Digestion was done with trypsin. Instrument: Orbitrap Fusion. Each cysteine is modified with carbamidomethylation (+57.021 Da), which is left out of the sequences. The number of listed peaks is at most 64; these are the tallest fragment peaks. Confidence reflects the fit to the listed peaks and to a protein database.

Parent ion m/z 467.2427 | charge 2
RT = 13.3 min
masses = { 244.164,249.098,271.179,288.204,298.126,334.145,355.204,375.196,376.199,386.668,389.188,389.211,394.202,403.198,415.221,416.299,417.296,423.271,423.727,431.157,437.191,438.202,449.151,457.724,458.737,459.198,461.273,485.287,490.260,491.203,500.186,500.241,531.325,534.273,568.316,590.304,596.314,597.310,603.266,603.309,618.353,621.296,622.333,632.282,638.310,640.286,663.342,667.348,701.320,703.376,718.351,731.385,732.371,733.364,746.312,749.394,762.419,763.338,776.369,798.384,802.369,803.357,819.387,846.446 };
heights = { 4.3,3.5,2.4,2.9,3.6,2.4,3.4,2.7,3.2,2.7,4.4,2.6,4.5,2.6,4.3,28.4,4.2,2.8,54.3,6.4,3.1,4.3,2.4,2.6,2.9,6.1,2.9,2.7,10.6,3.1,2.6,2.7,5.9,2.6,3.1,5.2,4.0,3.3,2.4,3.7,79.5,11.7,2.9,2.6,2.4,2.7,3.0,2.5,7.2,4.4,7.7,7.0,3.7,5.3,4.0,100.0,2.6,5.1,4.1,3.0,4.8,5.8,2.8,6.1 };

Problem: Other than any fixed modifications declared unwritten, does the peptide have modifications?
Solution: None to report.

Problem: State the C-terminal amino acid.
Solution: Lysine (K)

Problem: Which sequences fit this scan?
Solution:
1) SPMSDLRK, secure, 99%

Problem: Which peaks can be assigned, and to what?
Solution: {"y3": 416.299, "y7++": 423.727, "int(PMSD)": 431.157, "y4": 531.325, "y5": 618.353, "y6-H2O": 731.385, "y6-NH3": 732.371, "y6": 749.394, "y7": 846.446}

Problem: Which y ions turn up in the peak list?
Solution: y3, y4, y5, y6 and y7.

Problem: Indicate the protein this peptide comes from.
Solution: non-reducing end alpha-L-arabinofuranosidase (abf2, A0AAC9CYP2, Flavobacterium anhuiense), residues 170 to 177 (shared; other genes: 2).

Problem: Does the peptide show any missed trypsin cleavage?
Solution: The number of missed sites is 1: after R7.

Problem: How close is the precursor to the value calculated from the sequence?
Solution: The error is -4.4 ppm relative to the theoretical m/z of 467.2448.